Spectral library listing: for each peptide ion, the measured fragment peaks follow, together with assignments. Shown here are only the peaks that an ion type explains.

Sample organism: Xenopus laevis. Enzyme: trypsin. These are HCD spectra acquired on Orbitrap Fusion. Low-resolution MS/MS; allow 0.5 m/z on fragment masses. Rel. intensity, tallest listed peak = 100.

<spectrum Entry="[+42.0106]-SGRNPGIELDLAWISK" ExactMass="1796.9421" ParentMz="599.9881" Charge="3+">
<mz_values>129.17 147.12 159.07 216.17 229.20 234.13 306.09 343.12 347.22 457.20 458.16 533.32 604.25 611.21 612.24 717.45 724.24 725.28 832.48 833.49 853.38 945.47 946.46 1074.56 1081.41 1082.49</mz_values>
<intensity_values>30 24 37 15 17 44 20 19 22 53 21 31 29 100 53 21 58 28 44 22 38 24 16 16 21 18</intensity_values>
<ann>"y1-H2O" "y1" "Imm-W" "y2-H2O" "b4(2+)" "y2" "b6(2+)" "b3" "y3" "b4" "b4 iso1" "y4" "y5" "b6" "b6 iso1" "y6" "b7" "b7 iso1" "y7" "y7 iso1" "b8" "y8" "y8 iso1" "y9" "b10" "b10 iso1"</ann>
</spectrum>
How sure: confident